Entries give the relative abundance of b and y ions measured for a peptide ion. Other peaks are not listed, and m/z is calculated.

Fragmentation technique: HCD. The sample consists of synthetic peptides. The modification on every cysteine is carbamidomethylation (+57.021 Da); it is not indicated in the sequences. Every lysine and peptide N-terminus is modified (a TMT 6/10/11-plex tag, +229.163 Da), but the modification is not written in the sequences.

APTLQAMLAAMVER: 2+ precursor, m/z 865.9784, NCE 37
175.119	320	y1
301.207	999	b1
304.162	30	y2
398.260	30	b2
403.230	40	y3
499.308	100	b3
534.270	50	y4
605.308	70	y5
612.392	100	b4
676.345	100	y6
715.878	40	y13 2+
740.450	130	b5
789.429	80	y7
811.488	140	b6
920.469	110	y8
942.528	120	b7
991.506	170	y9
1055.612	50	b8
1119.565	140	y10
1126.649	60	b9
1197.686	50	b10
1232.649	50	y11
1328.727	20	b11
1333.697	40	y12
1430.749	440	y13
1556.838	20	b13

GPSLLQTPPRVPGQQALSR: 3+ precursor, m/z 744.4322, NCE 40
175.119	649	y1
262.151	90	y2
287.192	270	b1
375.235	60	y3
428.735	50	y8 2+
446.272	80	y4
471.276	290	b3
574.331	60	y5
584.361	999	b4
604.847	30	y11 2+
638.882	160	b10 2+
653.373	300	y12 2+
688.417	40	b11 2+
697.445	619	b5
702.389	30	y6
703.897	50	y13 2+
759.411	120	y7
765.454	60	b13 2+
767.926	50	y14 2+
824.468	90	y15 2+
825.503	440	b6
829.483	250	b14 2+
856.464	839	y8
881.010	40	y16 2+
893.512	220	b15 2+
924.526	30	y17 2+
926.551	270	b7
929.031	140	b16 2+
955.532	270	y9
973.053	140	y18 2+
1029.089	160	b18 2+
1305.739	50	y12

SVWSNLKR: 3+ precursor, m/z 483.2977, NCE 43
175.119	999	y1
266.692	40	y2 2+
317.202	749	b1
323.234	60	y3 2+
380.256	30	y4 2+
416.271	989	b2
423.772	90	y5 2+
516.811	190	y6 2+
566.345	140	y7 2+
602.350	280	b3
637.387	220	b7 2+
689.382	250	b4
759.504	10	y4
803.425	220	b5
846.536	90	y5
916.509	70	b6
1032.615	70	y6

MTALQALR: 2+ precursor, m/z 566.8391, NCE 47
175.119	949	y1
288.203	90	y2
359.240	90	y3
361.211	280	b1
462.258	370	b2
487.299	60	y4
533.295	999	b3
600.383	50	y5
646.380	480	b4
671.420	70	y6
772.468	80	y7
774.438	220	b5
845.475	40	b6

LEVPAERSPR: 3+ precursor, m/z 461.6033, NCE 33
175.119	160	y1
258.156	410	y4 2+
272.172	80	y2
322.677	30	y5 2+
343.254	130	b1
359.204	150	y3
406.722	190	y7 2+
456.257	929	y8 2+
472.297	999	b2
512.803	130	b7 2+
515.305	30	y4
520.778	150	y9 2+
556.319	60	b8 2+
571.365	639	b3
604.845	80	b9 2+
644.347	10	y5
715.385	10	y6
739.455	50	b5
812.437	50	y7
868.498	40	b6

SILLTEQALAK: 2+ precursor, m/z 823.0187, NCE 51
317.202	999	b1
376.276	140	y1
430.286	619	b2
447.313	110	y2
543.370	420	b3
560.397	40	y3
631.434	20	y4
656.454	140	b4
757.502	40	b5
886.545	30	b6
1014.603	10	b7

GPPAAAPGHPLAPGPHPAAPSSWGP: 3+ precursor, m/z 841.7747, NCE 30
116.071	230	y1
173.092	410	y2
287.192	100	b1
359.171	100	y3
384.244	30	b2
446.203	30	y4
493.274	959	b9 2+
541.801	140	b10 2+
598.343	450	b11 2+
623.371	300	b5
629.304	40	y13 2+
630.288	400	y6
633.861	729	b12 2+
682.388	210	b13 2+
694.409	999	b6
701.325	80	y7
710.899	120	b14 2+
769.891	100	y16 2+
827.954	659	b16 2+
848.483	509	b8
869.415	280	y9
911.999	370	b18 2+
915.458	100	y19 2+
947.518	649	b19 2+
985.542	390	b9
1039.560	60	b21 2+
1083.076	80	b22 2+
1160.548	40	y12
1176.116	60	b23 2+
1195.678	40	b11
1204.627	80	b24 2+
1257.601	340	y13
1266.716	150	b12
1328.638	70	y14
1538.775	240	y16

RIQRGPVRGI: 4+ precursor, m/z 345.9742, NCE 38
132.102	149	y1
189.123	104	y2
193.639	403	b1 2+
250.181	164	b2 2+
261.843	328	b4 3+
271.176	164	y5 2+
280.850	104	b5 3+
299.687	45	y6 2+
313.201	194	b6 3+
314.211	462	b3 2+
345.224	537	y3
346.224	328	b7 3+
377.738	104	y7 2+
386.271	89	b1
392.261	89	b4 2+
398.258	999	b8 3+
417.265	179	b9 3+
420.772	30	b5 2+
441.767	522	y8 2+
444.293	731	y4
469.298	75	b6 2+
498.309	209	y9 2+
499.355	119	b2
518.833	268	b7 2+
541.346	358	y5
598.367	373	y6
627.414	75	b3

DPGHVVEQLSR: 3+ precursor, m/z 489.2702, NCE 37
175.119	140	y1
262.151	60	y2
318.669	809	b4 2+
345.197	799	b1
368.203	140	b5 2+
375.235	60	y3
417.737	30	b6 2+
442.250	50	b2
482.258	30	b7 2+
484.270	50	y8 2+
499.271	999	b3
503.294	210	y4
512.780	10	y9 2+
546.288	20	b8 2+
561.307	40	y10 2+
632.336	440	y5
636.330	330	b4
731.405	829	y6
735.399	20	b5
830.473	340	y7
967.532	10	y8
1024.553	10	y9